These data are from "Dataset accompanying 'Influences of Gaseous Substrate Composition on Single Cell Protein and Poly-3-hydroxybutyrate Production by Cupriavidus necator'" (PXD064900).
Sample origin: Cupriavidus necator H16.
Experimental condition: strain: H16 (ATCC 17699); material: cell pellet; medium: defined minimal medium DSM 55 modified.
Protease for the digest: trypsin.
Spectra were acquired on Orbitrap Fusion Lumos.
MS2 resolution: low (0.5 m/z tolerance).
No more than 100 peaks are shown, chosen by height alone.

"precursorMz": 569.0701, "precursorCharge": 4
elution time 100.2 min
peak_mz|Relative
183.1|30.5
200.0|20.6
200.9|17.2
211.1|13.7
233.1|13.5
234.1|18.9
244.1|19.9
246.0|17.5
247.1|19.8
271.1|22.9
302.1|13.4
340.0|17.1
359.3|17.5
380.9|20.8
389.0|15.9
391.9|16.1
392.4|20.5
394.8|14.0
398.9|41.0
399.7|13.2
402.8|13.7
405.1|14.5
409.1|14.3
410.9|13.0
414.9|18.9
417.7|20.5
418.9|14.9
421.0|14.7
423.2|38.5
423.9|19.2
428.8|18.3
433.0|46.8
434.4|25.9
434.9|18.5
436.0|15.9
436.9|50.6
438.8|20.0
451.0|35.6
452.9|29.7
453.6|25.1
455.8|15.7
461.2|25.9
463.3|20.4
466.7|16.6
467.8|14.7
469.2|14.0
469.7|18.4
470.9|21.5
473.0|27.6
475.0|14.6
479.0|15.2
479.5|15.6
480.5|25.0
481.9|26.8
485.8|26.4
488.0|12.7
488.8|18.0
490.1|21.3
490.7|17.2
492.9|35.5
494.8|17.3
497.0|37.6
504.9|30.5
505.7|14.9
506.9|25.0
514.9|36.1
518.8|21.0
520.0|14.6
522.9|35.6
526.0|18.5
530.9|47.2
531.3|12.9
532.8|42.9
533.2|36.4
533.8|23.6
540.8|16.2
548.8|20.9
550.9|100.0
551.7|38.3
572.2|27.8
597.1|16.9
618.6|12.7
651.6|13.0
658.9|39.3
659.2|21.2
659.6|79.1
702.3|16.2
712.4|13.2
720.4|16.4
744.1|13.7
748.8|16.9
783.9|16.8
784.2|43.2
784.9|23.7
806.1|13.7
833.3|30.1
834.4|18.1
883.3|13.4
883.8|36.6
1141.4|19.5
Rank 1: AAGVPIVVAINKIDKPDANPDR
Match confidence: 0.90
Calculated mass: 2272.2539 Da; Matched intensity: 5%; Cleavages seen: 5 of 21; Protein match: Translation initiation factor IF-2 (infB, Q0K9B9); Protein's organism: Cupriavidus necator
Fragment annotation: 572.2 y5+, 783.9 y14++, 833.3 y15++, 883.3 y16++, 200.0 b3+